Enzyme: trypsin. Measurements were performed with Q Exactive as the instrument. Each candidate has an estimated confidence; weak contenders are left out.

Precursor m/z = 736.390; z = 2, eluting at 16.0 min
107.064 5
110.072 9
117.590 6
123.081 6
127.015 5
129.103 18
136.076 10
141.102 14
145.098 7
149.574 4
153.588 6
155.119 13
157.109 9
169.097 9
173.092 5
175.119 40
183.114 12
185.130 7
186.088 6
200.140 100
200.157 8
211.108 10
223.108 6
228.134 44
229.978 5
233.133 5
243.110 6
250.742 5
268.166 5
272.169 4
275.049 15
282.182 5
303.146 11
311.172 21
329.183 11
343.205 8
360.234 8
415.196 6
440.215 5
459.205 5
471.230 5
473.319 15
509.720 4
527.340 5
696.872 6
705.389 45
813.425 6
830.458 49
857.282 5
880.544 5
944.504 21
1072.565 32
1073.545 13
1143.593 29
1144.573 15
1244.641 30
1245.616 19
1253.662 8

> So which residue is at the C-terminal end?
It is arginine (R).

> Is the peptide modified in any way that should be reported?
Yes, report carbamidomethylation on K12.

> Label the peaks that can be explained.
y1 175.119, y2 360.234, y3 473.319, y6 830.458, y7 944.504, y9 1072.565, y10 1143.593, y11 1244.641, b2 228.134, b3 329.183, y1-18 157.109, y2-17 343.205, y6-17 813.425, b2-17 211.108, b3-18 311.172, b5-17 440.215, a2 200.140, internal TA-28 145.098, internal TA 173.092, internal AN 186.088, internal GAN 243.110, internal PMEI 471.230

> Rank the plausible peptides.
NITAGANPMEIK(cam)R - 90%